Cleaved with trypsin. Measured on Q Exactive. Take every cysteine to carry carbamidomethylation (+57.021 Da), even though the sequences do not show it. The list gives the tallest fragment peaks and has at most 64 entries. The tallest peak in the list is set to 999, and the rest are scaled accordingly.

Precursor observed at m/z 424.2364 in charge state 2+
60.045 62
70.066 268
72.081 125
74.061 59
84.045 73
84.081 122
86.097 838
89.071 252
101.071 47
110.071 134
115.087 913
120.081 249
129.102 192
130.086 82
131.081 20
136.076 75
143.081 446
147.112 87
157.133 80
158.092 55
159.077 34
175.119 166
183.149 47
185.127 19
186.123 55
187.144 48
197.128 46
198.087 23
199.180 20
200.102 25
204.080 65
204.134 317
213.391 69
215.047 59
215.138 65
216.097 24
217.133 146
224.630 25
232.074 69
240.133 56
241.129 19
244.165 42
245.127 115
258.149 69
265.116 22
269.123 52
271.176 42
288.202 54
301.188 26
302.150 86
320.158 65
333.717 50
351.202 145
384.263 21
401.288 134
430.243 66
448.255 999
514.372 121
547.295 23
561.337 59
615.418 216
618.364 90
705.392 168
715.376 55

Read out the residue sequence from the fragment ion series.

Given a precursor m/z of 424.2364 and a charge of 2+, the neutral mass equals 846.458 Da.

The y ladder begins at 19.018 (water plus a proton) and is read from the C-terminus:
y1 147.112: +128.094 = K
y2 204.134: +57.022 = G
y3 351.202: +147.068 = F
y4 448.255: +97.053 = P
y5 561.337: +113.082 = L/I
y6 618.364: +57.027 = G
y7 705.392: +87.028 = S
From the last y ion up to MH+: 142.07 = maybe A + A

Sequence with mass gaps: {142.07}SGLPFGK. Any L could be I.

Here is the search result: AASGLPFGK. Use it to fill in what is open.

142.07 = AA (calculated 142.074)
Calculated mass 846.460 Da; observed 846.458 Da.

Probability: 99%
Peak identities:
60.05 → immonium S
70.07 → immonium P
84.08 → immonium K-NH3
86.10 → immonium L/I
115.09 → a2
120.08 → immonium F
129.10 → y1-H2O
130.09 → y1-NH3
131.08 → int AS-CO
143.08 → b2
147.11 → y1
159.08 → int AS
186.12 → y2-H2O
198.09 → int ASG-H2O
204.13 → y2
216.10 → int ASG
217.13 → int PF-CO
224.63 → y4^2
245.13 → int PF
269.12 → b4-H2O
302.15 → int PFG
351.20 → y3
430.24 → y4-H2O
448.26 → y4
561.34 → y5
618.36 → y6
705.39 → y7